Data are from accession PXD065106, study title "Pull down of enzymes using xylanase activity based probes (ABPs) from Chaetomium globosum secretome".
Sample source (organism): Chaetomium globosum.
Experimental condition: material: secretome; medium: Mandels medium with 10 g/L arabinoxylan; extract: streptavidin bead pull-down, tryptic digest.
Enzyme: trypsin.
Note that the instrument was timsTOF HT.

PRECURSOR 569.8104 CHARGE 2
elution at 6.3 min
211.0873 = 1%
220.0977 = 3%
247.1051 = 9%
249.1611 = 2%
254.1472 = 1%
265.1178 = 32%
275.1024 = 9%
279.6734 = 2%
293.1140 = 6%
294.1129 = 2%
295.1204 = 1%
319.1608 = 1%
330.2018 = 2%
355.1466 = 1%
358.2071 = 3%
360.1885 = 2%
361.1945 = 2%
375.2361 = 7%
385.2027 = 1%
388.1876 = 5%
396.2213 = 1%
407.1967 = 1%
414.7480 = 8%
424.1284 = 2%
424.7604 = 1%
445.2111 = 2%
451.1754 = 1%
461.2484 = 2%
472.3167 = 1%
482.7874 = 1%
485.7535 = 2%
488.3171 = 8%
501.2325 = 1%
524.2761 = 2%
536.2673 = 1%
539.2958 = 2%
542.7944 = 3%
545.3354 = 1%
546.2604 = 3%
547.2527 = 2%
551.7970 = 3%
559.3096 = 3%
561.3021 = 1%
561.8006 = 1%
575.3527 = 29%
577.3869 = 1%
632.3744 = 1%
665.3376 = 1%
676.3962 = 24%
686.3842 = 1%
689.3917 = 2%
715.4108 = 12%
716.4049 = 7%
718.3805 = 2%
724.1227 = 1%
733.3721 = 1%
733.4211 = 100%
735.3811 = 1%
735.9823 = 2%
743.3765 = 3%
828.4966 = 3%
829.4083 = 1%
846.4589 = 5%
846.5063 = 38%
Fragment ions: y3 +TVR = 375.24 | y4 +L = 488.32 | y5 +S = 575.35 | y6 +T = 676.40 | y7 +G = 733.42 | y8 +I = 846.51 | b2 +EY = 293.11 | y3-NH3 = 358.21 | y7-H2O = 715.41 | y8-H2O = 828.50 | y8-H2O 2+ = 414.75 | b2-H2O = 275.10 | b3-H2O = 388.19 | b4-H2O = 445.21 | b5-H2O = 546.26 | a2 = 265.12 | prec-NH3 2+ = 561.30 | prec-NH3 2+ M+1 = 561.80
Hits:
#1 EYIGTSLTVR (almost certain, 99%)
Modified residues: none
Monoisotopic mass: 1137.6030 Da
Mass error: +2.9 ppm
Bond coverage: 6 of 9
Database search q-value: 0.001
Source protein: Beta-xylanase (CHGG_10969, Q2GM35)
Precursor neutral mass: 1137.606 Da
Order taken from the database: E1-Y2, T8-R10